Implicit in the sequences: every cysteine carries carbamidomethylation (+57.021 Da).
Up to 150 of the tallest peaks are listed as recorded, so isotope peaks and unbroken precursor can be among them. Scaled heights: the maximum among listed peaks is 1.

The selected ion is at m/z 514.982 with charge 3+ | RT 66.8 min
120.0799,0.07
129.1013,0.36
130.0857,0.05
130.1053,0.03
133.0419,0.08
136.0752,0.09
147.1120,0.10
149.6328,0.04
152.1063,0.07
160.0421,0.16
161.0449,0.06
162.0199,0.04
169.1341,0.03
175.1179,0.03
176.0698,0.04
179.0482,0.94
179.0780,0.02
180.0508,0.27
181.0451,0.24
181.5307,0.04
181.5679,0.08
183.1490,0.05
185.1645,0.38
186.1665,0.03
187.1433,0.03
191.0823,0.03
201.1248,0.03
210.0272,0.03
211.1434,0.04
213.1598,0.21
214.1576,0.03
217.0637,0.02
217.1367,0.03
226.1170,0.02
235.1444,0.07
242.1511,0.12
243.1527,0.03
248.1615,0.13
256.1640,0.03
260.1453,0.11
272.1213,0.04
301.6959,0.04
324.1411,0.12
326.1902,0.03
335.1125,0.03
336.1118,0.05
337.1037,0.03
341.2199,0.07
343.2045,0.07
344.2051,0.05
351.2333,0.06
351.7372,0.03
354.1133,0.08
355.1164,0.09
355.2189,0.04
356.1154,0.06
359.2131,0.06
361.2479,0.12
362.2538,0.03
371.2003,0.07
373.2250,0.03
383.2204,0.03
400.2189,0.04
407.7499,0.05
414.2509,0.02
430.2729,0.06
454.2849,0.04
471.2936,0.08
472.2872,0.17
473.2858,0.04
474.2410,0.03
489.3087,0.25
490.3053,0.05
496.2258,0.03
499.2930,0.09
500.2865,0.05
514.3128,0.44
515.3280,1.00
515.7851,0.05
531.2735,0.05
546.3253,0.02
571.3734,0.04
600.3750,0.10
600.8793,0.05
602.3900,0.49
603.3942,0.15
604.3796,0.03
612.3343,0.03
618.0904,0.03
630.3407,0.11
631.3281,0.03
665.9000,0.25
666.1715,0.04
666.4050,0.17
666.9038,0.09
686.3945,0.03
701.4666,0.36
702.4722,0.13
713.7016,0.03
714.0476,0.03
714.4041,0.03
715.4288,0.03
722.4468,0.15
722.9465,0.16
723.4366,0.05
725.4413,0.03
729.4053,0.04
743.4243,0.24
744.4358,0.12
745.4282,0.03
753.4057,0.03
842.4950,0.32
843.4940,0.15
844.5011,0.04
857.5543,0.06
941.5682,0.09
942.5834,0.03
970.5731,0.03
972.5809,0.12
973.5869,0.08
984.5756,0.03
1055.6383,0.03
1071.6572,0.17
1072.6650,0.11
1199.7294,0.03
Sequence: VLMKVDGVVIQLTK
Posterior probability: 0.99
Bonds covered: 13 of 13; Source protein: Mucin-5AC (MUC5AC, P98088); Taxon: Homo sapiens; Observed mass: 1541.924 Da
Ions assigned: 602.3900 y(5); 185.1645 a(2); 701.4666 y(6); 842.4950 b(8); 665.9000 y(12)(2+); 489.3087 y(4); 743.4243 b(7); 213.1598 b(2); 1071.6572 y(10); 472.2872 b(4); 666.4050 y(12)(2+) isotope; 722.9465 y(13)(2+) isotope; 603.3942 y(5) isotope; 843.4940 b(8) isotope; 722.4468 y(13)(2+); 702.4722 y(6) isotope; 248.1615 y(2); 972.5809 y(9); 242.1511 int. IQ; 361.2479 y(3); 1072.6650 y(10) isotope; 260.1453 int. MK; 600.3750 y(11)(2+); 147.1120 y(1); 941.5682 b(9); 666.9038 y(12)(2+) 2nd isotope; 471.2936 y(4)-H2O; 973.5869 y(9) isotope; 341.2199 int. VIQ; 857.5543 y(8); 351.2333 y(6)(2+); 359.2131 int. MKV; 130.0857 y(1)-NH3; 600.8793 y(11)(2+) isotope; 454.2849 b(4)-H2O; 844.5011 b(8) 2nd isotope; 473.2858 b(4) isotope; 571.3734 b(5); 301.6959 y(5)(2+); 186.1665 a(2) isotope; 474.2410 int. MKVD; 351.7372 y(6)(2+) isotope; 1199.7294 y(11); 243.1527 int. IQ isotope; 686.3945 b(6); 362.2538 y(3) isotope; 214.1576 int. IQ-CO; 326.1902 b(3)-H2O

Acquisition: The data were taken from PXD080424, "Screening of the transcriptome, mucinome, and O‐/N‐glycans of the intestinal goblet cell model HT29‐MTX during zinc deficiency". The sample derives from Homo sapiens. Digested with trypsin. Spectra from Orbitrap Eclipse, fragmentation method HCD.